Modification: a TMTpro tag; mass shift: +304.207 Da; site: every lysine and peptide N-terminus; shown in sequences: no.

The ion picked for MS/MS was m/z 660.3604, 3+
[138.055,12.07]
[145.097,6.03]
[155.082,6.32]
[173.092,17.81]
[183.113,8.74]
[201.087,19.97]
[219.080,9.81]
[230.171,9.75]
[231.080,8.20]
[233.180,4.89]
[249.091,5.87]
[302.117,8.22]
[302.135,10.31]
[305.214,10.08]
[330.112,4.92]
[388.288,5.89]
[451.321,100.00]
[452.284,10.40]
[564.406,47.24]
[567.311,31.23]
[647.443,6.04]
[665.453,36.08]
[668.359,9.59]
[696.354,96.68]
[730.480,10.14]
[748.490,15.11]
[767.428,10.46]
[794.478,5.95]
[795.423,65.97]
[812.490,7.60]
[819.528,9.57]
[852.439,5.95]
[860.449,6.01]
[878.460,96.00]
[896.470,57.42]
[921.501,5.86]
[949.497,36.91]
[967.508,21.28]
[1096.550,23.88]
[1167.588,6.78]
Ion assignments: y1 +K = 451.321 | y2 +L = 564.406 | y3 +T = 665.453 | y4 +M(ox) = 812.490 | b1 +F = 452.284 | b2 +D = 567.311 | b3 +E = 696.354 | b4 +V = 795.423 | b5 +T = 896.470 | b6 +A = 967.508 | b7 +E = 1096.550 | b8 +A = 1167.588 | y3-H2O = 647.443 | y4-CH4SO = 748.490 | y4-H2O = 794.478 | y5-CH4SO = 819.528 | b5-H2O = 878.460 | b6-H2O = 949.497 | a3 = 668.359 | a4 = 767.428 | TA-CO internal = 145.097 | TA-H2O internal = 155.082 | TA internal = 173.092 | AE internal = 201.087 | AM(ox) internal = 219.080 | M(ox)T-H2O internal = 231.080 | M(ox)T internal = 249.091 | TAE internal = 302.135 | intact tag = 305.214
Top candidate: FDEVTAEAM(ox)TLK (secure)
Share of listed intensity explained: 91%
Bonds covered: 11 of 11
Residues whose order the peaks leave open: none

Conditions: In terms of species, the sample is from Homo sapiens. Peptides were produced with trypsin as the protease. Instrument | Q Exactive HF-X. The software merged each recognised isotope cluster into one peak at charge 1.